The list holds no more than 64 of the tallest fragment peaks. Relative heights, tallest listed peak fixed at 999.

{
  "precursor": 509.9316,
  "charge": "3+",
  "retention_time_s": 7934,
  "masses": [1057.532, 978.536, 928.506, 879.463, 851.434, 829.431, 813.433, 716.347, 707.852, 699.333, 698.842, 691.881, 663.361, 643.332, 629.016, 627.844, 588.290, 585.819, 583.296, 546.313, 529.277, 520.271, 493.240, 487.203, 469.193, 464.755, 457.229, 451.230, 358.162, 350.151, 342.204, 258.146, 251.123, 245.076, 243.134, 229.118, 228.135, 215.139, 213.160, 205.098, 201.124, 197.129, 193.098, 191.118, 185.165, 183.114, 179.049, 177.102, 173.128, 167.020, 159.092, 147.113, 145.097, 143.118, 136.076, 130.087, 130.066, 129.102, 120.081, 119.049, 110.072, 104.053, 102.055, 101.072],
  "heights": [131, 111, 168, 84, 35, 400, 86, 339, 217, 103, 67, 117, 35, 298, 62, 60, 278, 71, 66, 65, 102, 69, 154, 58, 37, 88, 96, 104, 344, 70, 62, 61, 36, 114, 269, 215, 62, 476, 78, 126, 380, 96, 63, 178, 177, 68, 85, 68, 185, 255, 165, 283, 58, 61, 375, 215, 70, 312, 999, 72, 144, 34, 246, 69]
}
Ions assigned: imm Q = 101.072, imm E = 102.055, imm H = 110.072, imm F = 120.081, internal-VI-CO = 185.165, internal-DL-CO = 201.124, internal-VI = 213.160, a2 = 215.139, internal-DL = 229.118, b2 = 243.134, internal-ED = 245.076, internal-LEV = 342.204, b3 = 358.162, y3 = 451.230, internal-DLEV = 457.229, y7(2+) = 464.755, internal-EDLE = 487.203, y8-H2O(2+) = 520.271, y8(2+) = 529.277, y9(2+) = 585.819, y4 = 588.290, y10(2+) = 643.332, y11-H2O(2+) = 698.842, y11(2+) = 707.852, y5 = 716.347, y6 = 829.431, y7 = 928.506, y8 = 1057.532
Interpretation: LEDLEVIQHRFE
Reliability: 0.99
Chemical formula: C68H106N18O22 | Monoisotopic mass: 1526.7729 Da | Explained intensity: 60% | Bond coverage: 9 of 11 | From protein: Spectrin beta chain, non-erythrocytic 1 (SPTBN1, Q01082) | Protein's organism: Homo sapiens | Measured neutral mass: 1526.773 Da

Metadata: Species of origin: Homo sapiens. Recorded for this sample: method: Q Exactive, LC-MS/MS. Spectra were acquired by HCD fragmentation.